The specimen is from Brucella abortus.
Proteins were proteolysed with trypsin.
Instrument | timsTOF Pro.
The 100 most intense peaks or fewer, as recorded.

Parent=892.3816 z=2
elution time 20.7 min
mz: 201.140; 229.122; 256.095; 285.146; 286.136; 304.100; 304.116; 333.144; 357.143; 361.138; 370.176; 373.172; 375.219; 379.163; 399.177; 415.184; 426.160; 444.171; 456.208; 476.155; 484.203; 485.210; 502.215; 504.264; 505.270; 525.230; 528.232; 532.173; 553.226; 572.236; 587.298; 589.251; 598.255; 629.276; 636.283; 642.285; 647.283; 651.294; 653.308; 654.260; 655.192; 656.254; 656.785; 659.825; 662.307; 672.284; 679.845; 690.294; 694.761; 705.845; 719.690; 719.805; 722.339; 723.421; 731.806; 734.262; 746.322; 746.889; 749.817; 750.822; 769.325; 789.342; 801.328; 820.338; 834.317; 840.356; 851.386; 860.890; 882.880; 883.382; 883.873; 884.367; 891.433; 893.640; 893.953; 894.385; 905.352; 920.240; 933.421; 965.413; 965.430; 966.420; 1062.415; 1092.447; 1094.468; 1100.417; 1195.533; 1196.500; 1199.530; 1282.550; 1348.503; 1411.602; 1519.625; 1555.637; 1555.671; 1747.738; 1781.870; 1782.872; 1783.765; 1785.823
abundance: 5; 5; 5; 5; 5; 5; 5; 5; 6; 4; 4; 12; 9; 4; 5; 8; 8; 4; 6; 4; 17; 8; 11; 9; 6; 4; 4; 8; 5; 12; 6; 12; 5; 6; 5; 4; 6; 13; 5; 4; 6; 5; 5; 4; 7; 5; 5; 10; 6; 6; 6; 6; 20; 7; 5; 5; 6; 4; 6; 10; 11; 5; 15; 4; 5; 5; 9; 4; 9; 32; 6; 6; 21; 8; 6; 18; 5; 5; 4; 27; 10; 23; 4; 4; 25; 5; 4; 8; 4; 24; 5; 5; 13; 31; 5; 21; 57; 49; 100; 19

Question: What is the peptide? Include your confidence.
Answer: DIGSESTEDQAM[+15.9949]EDIK
Posterior probability: 99%

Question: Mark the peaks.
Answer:
ion	m/z
y(3)	375.22
y(4)	504.26
y(5)	651.29
y(6)	722.34
y(8)	965.43
y(9)	1094.47
y(10)	1195.53
y(10)²⁺	598.26
y(11)	1282.55
y(12)	1411.60
y(13)²⁺	749.82
y(14)	1555.64
b(2)	229.12
b(3)	286.14
b(4)	373.17
b(5)	502.22
b(6)	589.25
b(7)	690.29
b(10)	1062.42
y(14)-H2O²⁺	769.33
b(5)-H2O	484.20
b(7)-H2O	672.28
b(8)-H2O	801.33
precursor-H2O²⁺	883.38
precursor	1783.77
int(SES)	304.12
int(GSES)	361.14
int(EDQA)	444.17
b(5)-H2O isotope	485.21
y(4) isotope	505.27

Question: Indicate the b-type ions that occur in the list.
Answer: b2, b3, b4, b5, b6, b7 and b10.

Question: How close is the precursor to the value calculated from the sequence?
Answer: Against the calculated m/z of 892.3806, the error is +1.2 ppm.